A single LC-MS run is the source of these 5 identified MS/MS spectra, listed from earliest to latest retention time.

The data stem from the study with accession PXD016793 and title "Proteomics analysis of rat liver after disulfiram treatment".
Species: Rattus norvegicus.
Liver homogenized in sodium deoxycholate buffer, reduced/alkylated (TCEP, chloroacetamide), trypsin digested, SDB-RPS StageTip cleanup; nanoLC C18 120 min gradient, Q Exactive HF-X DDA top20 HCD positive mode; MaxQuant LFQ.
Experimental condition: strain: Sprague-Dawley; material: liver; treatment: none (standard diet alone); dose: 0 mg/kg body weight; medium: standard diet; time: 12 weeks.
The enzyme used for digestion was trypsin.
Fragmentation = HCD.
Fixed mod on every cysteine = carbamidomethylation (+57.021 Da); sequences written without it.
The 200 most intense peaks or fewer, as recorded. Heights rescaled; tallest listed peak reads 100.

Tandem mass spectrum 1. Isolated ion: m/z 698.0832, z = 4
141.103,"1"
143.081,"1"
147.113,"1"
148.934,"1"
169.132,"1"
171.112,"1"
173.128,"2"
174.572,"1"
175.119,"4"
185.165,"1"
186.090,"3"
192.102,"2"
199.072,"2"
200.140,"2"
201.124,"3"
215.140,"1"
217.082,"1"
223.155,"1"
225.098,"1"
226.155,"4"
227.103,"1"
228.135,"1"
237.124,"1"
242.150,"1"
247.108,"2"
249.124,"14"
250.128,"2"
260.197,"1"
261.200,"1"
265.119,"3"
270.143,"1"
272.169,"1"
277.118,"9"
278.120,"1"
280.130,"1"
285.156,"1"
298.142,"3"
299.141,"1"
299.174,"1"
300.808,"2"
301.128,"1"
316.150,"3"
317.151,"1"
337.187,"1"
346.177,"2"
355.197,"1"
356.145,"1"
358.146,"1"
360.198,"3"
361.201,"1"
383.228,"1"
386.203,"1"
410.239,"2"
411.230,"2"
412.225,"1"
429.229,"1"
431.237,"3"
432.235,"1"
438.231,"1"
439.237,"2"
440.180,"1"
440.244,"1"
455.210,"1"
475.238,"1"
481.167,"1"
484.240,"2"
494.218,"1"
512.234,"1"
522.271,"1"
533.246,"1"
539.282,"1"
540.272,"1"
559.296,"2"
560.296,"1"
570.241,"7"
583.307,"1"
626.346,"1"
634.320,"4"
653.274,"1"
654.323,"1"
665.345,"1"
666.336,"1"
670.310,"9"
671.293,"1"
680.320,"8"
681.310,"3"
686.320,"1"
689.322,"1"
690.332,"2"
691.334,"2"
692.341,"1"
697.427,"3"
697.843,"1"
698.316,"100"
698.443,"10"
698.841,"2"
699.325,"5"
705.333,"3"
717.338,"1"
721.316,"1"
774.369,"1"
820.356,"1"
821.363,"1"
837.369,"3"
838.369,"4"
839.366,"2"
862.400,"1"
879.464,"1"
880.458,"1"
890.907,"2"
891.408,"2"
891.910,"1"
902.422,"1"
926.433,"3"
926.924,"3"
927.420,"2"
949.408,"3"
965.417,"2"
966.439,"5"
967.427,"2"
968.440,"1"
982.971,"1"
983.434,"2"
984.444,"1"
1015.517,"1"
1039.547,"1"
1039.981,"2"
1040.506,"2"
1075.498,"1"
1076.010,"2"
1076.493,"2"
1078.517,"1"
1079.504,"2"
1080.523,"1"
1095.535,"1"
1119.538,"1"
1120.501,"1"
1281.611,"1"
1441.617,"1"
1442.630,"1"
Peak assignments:
m/z 175.119: y_1
m/z 242.150: internal LAG
m/z 249.124: a_2
m/z 250.128: a_2 13C
m/z 277.118: b_2
m/z 278.120: b_2 13C
m/z 285.156: internal VAN
m/z 386.203: internal TVAN
m/z 440.180: b_3
m/z 475.238: y_3
m/z 666.336: b_13-NH3++
m/z 705.333: y_5
m/z 717.338: y_19+++
m/z 721.316: y_11++
m/z 820.356: y_6
m/z 821.363: y_6 13C
m/z 862.400: y_14++
m/z 890.907: y_15++
m/z 891.408: y_15++ 13C
m/z 891.910: y_15++ 13C2
m/z 926.433: y_16++
m/z 965.417: y_7-H2O
m/z 982.971: y_17++
m/z 983.434: y_7
m/z 984.444: y_7 13C
m/z 1039.981: y_18++
m/z 1075.498: y_19++
m/z 1120.501: y_8
m/z 1441.617: y_11
m/z 1442.630: y_11 13C
Peptide call: FEYTVANLAGGPKPHSHYDTEYHR [very strong]
Matched intensity: 18% | Bonds covered: 15 of 23

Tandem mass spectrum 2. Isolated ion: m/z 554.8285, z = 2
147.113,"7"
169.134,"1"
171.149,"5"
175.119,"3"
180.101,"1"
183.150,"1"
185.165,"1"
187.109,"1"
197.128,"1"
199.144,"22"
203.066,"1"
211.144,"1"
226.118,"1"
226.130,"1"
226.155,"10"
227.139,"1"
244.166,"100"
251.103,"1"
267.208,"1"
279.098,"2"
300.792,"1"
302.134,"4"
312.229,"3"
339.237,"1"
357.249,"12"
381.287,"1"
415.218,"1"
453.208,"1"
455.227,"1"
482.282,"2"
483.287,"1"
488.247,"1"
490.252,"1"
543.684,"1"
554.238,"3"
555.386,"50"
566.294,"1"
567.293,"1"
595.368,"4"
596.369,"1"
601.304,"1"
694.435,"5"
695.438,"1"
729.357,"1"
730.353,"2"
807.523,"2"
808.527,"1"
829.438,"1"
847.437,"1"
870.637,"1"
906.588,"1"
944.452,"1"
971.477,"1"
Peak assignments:
m/z 175.119: y_1
m/z 203.066: b_2
m/z 302.134: b_3
m/z 415.218: b_4
m/z 482.282: y_4
m/z 483.287: y_4 13C
m/z 595.368: y_5
m/z 596.369: y_5 13C
m/z 694.435: y_6
m/z 695.438: y_6 13C
m/z 807.523: y_7
m/z 808.527: y_7 13C
m/z 906.588: y_8
Peptide call: SDVIVLAVHR [strong]
Matched intensity: 10% | Bonds covered: 6 of 9

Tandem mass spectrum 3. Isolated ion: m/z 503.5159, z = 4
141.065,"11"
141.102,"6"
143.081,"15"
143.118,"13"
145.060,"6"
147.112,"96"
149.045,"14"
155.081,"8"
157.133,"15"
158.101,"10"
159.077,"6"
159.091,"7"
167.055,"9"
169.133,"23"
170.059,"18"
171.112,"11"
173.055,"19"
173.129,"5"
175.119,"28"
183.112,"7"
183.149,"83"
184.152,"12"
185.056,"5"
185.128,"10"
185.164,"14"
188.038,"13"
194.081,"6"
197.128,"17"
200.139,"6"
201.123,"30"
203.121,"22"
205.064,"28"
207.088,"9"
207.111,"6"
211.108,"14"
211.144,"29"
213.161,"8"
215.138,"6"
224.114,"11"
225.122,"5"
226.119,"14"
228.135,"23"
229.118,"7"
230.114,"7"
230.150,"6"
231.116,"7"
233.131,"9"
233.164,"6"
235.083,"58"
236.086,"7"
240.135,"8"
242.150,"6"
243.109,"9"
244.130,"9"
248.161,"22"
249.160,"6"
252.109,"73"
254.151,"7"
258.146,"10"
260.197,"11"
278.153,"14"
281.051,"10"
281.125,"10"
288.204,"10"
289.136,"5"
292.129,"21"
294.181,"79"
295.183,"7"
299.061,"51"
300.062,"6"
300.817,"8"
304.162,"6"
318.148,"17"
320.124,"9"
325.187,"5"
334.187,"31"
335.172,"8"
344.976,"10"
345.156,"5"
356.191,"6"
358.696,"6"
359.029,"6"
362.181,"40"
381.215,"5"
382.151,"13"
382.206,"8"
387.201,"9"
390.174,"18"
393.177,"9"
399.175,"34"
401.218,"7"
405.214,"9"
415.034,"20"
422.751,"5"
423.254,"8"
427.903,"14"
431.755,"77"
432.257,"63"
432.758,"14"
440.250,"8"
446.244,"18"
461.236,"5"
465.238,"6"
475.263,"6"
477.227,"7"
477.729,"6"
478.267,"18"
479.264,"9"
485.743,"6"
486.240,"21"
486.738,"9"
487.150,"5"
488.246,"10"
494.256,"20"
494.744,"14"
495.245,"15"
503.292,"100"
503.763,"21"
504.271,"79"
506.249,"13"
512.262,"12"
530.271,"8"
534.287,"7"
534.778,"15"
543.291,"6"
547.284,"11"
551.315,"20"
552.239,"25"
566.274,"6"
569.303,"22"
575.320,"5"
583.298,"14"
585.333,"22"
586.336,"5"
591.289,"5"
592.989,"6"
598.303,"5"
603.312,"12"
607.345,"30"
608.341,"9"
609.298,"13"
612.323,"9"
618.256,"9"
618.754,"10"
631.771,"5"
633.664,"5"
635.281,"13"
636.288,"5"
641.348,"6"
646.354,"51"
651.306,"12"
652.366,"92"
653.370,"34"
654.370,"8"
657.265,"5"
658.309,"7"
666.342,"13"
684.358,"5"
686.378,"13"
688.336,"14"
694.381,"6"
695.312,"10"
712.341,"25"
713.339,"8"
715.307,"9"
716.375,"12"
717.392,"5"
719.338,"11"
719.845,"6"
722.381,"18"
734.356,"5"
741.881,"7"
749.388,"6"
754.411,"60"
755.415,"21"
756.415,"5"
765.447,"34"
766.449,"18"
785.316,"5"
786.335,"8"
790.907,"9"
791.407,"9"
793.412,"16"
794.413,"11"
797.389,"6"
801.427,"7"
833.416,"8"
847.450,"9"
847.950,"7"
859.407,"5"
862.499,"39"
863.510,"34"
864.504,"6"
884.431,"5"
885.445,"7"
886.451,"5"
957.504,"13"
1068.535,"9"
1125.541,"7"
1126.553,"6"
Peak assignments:
m/z 143.118: a_2
m/z 147.112: y_1
m/z 171.112: b_2
m/z 230.150: y_2-H2O
m/z 248.161: y_2
m/z 254.151: b_3-CH4SO
m/z 318.148: b_3
m/z 534.287: y_5-NH3
m/z 551.315: y_5
m/z 609.298: b_11++
m/z 666.342: y_6
m/z 790.907: y_14++
m/z 791.407: y_14++ 13C
m/z 847.450: y_15++
m/z 847.950: y_15++ 13C
m/z 1125.541: y_10
m/z 1126.553: y_10 13C
Peptide call: LGM[+15.9949]IVDKIDTDKDGFVTK [strong]
Matched intensity: 9% | Bonds covered: 9 of 17
Probably co-isolated: DIVHSGLAYTM[+15.9949]ER [z=3] - y_1 175.119, b_2 229.118, y_2 304.162, y_4 552.239, y_5 715.307, b_7 722.381, b_8 793.412

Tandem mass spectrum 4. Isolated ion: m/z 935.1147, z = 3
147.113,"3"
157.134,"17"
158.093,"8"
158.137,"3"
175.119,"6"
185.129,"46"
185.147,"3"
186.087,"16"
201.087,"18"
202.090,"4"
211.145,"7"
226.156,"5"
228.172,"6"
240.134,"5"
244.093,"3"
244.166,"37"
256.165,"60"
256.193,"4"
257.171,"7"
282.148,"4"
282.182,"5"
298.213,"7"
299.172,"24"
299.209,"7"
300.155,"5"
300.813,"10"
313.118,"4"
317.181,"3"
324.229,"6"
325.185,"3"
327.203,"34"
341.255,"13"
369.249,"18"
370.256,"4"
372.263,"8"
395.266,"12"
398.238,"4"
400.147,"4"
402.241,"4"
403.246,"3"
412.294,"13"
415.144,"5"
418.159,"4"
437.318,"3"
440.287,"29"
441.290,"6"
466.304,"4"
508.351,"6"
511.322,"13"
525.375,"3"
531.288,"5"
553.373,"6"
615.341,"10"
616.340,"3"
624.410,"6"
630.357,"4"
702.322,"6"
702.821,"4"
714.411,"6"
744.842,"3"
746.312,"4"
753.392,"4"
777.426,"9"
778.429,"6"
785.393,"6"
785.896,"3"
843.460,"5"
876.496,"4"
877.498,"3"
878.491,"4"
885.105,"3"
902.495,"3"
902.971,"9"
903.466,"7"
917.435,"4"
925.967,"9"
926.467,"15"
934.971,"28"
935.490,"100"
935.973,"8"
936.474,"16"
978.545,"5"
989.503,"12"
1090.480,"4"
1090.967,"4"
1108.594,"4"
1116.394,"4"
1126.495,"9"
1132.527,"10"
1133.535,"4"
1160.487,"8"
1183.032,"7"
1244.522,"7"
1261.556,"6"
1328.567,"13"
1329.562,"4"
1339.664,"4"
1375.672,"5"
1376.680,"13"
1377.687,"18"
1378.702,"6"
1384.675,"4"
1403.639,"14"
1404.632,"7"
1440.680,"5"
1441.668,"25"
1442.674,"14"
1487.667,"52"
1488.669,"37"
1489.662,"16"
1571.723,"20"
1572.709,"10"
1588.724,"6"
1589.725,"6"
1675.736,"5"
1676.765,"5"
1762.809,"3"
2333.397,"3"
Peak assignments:
m/z 147.113: y_1
m/z 157.134: a_2
m/z 158.137: a_2 13C
m/z 185.129: b_2
m/z 226.156: y_2-H2O
m/z 228.172: a_3
m/z 244.093: internal EN
m/z 244.166: y_2
m/z 256.165: b_3
m/z 257.171: b_3 13C
m/z 298.213: internal LAL
m/z 299.172: y_5-H2O++
m/z 327.203: internal AALA
m/z 341.255: a_4
m/z 369.249: b_4
m/z 370.256: b_4 13C
m/z 372.263: y_3
m/z 412.294: a_5
m/z 418.159: internal SSEN
m/z 440.287: b_5
m/z 441.290: b_5 13C
m/z 525.375: a_6
m/z 553.373: b_6
m/z 615.341: y_5
m/z 616.340: y_5 13C
m/z 624.410: b_7
m/z 714.411: y_6
m/z 843.460: y_7
m/z 1090.480: y_19++
m/z 1132.527: y_9
m/z 1133.535: y_9 13C
m/z 1261.556: y_10
m/z 1487.667: y_12
m/z 1488.669: y_12 13C
m/z 1489.662: y_12 13C2
m/z 1588.724: y_13
m/z 1589.725: y_13 13C
m/z 1675.736: y_14
m/z 1762.809: y_15
Peptide call: LAALALASSENSSTPEECEEVNEKPK [very strong]
Matched intensity: 44% | Bonds covered: 18 of 25
Probably co-isolated: EAVKGEM[+15.9949]ETVFVENLR [z=2] - y_1 175.119, b_2 201.087, b_3 300.155, y_4 531.288, y_5 630.357, y_6 777.426, y_7 876.496

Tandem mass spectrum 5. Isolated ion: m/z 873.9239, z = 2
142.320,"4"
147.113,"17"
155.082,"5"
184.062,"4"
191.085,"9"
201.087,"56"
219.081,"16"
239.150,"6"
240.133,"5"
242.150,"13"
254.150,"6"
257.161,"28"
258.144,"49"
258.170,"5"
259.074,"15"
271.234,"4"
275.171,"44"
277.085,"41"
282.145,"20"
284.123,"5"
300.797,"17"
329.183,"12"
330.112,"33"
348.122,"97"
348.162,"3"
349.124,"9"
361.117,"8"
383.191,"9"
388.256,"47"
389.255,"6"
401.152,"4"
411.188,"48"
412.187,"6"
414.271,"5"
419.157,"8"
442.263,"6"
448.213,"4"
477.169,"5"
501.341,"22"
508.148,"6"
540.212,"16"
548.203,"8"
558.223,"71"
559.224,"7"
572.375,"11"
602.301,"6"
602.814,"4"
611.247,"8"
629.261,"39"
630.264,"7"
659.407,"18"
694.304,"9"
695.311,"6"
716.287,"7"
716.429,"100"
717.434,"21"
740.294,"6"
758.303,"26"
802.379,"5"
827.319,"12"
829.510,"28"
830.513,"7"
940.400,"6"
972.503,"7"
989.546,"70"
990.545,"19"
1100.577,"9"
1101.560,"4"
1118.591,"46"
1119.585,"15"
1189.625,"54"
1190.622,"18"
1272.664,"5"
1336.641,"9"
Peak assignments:
m/z 147.113: y_1
m/z 191.085: internal M[+15.9949]A-CO
m/z 201.087: internal AE
m/z 219.081: internal M[+15.9949]A
m/z 242.150: internal IQ
m/z 254.150: a_3
m/z 257.161: y_2-H2O
m/z 258.144: y_2-NH3
m/z 259.074: internal EM[+15.9949]-H2O
m/z 275.171: y_2
m/z 277.085: internal EM[+15.9949]
m/z 282.145: b_3
m/z 329.183: internal IGSA
m/z 330.112: internal AEM[+15.9949]-H2O
m/z 348.122: internal AEM[+15.9949]
m/z 349.124: internal AEM[+15.9949] 13C
m/z 361.117: internal AEC
m/z 383.191: a_4
m/z 388.256: y_3
m/z 411.188: b_4
m/z 419.157: internal AEM[+15.9949]A
m/z 477.169: internal EM[+15.9949]AE
m/z 501.341: y_4
m/z 540.212: b_5-H2O
m/z 558.223: b_5
m/z 559.224: b_5 13C
m/z 572.375: y_5
m/z 611.247: b_6-H2O
m/z 629.261: b_6
m/z 630.264: b_6 13C
m/z 659.407: y_6
m/z 694.304: b_7-CH4SO
m/z 695.311: b_7-CH4SO 13C
m/z 716.429: y_7
m/z 717.434: y_7 13C
m/z 740.294: b_7-H2O
m/z 758.303: b_7
m/z 829.510: y_8
m/z 830.513: y_8 13C
m/z 989.546: y_9
m/z 990.545: y_9 13C
m/z 1100.577: y_10-H2O
m/z 1101.560: y_10-NH3
m/z 1118.591: y_10
m/z 1119.585: y_10 13C
m/z 1189.625: y_11
m/z 1190.622: y_11 13C
m/z 1272.664: y_12-CH4SO
Peptide call: [-17.0265]-QVAEM[+15.9949]AECIGSALIQK [very strong]
Matched intensity: 89% | Bonds covered: 13 of 15